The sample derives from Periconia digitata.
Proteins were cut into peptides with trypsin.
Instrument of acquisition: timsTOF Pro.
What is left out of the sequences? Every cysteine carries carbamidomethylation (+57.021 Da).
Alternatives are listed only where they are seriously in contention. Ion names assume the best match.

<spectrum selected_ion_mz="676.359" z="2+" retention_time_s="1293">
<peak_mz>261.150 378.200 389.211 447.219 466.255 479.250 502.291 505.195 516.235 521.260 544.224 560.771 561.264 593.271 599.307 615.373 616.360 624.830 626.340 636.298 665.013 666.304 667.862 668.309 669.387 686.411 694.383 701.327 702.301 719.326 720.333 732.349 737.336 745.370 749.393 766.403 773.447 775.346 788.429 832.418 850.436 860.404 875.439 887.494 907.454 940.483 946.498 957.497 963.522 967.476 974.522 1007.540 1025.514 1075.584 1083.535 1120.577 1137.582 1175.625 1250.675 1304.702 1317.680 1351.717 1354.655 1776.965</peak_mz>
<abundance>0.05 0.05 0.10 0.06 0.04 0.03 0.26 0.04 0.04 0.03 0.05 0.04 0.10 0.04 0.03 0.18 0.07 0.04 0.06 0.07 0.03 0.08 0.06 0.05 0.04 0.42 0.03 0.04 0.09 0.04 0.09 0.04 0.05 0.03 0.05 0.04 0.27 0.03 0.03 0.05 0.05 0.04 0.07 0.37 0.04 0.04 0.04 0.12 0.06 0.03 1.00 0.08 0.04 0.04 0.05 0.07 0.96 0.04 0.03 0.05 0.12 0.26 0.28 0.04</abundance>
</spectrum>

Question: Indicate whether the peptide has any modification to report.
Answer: Negative.

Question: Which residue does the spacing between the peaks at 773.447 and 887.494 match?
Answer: The separation is 114.047, consistent with asparagine (N) at residue mass 114.043.

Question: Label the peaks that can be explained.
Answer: y2 (261.150) | y3 (389.211) | y4 (502.291) | y5 (615.373) | y6 (686.411) | y7 (773.447) | y8 (887.494) | y9 (974.522) | y10 (1137.582) | y11 (1250.675) | b3 (378.200) | b6 (666.304) | b7 (737.336) | b8 (850.436) | b9 (963.522) | y6-17 (669.387) | y9-17 (957.497) | y9-17^2+ (479.250) | y10-17 (1120.577) | y10-17^2+ (560.771) | b4-18 (447.219) | b5-18 (561.264) | b7-18 (719.326) | b7-17 (720.333) | b8-18 (832.418) | b9-17 (946.498) | parent-17^2+ (667.862) | parent (1351.717)

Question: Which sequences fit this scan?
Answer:
#1 TLYSNSALLQNK (prob. 0.99)

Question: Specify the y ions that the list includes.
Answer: y2, y3, y4, y5, y6, y7, y8, y9, y10 and y11.

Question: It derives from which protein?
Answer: peptidylprolyl isomerase (PDIGIT_LOCUS15619, A0A9W4XZF4), residues 297 to 308.

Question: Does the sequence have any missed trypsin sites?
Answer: Missed cleavages: none.

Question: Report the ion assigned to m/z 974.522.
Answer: m/z 974.522 is identified as y9, representing the last 9 residues (SNSALLQNK), charge 1+.